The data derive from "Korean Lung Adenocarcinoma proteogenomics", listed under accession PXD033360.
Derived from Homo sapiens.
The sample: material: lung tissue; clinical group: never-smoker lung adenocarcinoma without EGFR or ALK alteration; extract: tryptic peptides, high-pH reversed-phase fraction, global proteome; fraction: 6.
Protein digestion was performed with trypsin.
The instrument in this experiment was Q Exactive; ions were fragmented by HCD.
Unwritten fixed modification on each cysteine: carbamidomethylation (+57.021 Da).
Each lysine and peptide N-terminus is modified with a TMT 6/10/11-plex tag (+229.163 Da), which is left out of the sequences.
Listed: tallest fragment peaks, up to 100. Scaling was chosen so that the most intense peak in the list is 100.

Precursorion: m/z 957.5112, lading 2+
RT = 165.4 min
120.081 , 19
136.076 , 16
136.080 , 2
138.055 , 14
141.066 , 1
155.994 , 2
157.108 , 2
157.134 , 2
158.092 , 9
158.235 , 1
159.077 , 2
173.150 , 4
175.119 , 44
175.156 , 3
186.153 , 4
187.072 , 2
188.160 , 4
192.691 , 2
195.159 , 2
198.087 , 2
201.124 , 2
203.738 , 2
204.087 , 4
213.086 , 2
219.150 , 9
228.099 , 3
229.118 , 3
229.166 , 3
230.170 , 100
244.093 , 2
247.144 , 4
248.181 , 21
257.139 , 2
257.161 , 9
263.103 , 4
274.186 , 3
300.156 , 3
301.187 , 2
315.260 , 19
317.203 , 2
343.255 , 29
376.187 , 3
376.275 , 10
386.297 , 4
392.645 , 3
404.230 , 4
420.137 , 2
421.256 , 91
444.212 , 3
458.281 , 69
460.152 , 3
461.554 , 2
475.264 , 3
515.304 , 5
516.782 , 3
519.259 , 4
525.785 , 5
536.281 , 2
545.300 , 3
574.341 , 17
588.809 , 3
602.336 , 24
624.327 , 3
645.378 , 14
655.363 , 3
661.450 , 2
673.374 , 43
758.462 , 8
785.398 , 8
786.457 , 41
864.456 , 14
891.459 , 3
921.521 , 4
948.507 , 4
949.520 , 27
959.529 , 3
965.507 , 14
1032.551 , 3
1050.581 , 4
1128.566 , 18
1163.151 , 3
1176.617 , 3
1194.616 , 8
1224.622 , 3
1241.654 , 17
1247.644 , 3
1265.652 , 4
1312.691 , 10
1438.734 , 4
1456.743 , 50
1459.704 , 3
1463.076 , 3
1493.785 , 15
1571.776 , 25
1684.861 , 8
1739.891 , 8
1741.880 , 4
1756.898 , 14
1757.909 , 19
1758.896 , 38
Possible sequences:
  LDGSALYTGSALDFVR	99%
Mods: only the fixed ones
Formula: C83[13C]4H137N20[15N]O27
Intensity explained: 78%
Bonds covered: 14 of 15
Protein's organism: Homo sapiens
Peptide ends: one end was not made by the enzyme
Fragment ions: Imm-F = 120.08; Imm-Y = 136.08; internal-SA-H2O = 141.07; y1-H2O = 157.11; y1-NH3 = 158.09; internal-SA = 159.08; y1 = 175.12; internal-LD-CO = 201.12; internal-FV-CO = 219.15; internal-LD = 229.12; intact tag = 230.17; internal-FV = 247.14; y2-NH3 = 257.16; internal-DF = 263.10; y2 = 274.19; internal-ALD = 300.16; a1 = 315.26; b1 = 343.26; internal-LDF = 376.19; y3-NH3 = 404.23; y3 = 421.26; b2 = 458.28; b3 = 515.30; y4-NH3 = 519.26; y4 = 536.28; a4 = 574.34; b4 = 602.34; a5 = 645.38; b5-H2O = 655.36; b5 = 673.37; a6 = 758.46; b6 = 786.46; y8 = 864.46; a7 = 921.52; parent-H2O++ = 948.51; b7 = 949.52; y9 = 965.51; b8-H2O = 1032.55; b8 = 1050.58; y10 = 1128.57; b10-H2O = 1176.62; b10 = 1194.62; y11-NH3 = 1224.62; y11 = 1241.65; b11-H2O = 1247.64; b11 = 1265.65; y12 = 1312.69; y14-H2O = 1438.73; y14 = 1456.74; b13 = 1493.79; y15 = 1571.78; b15 = 1739.89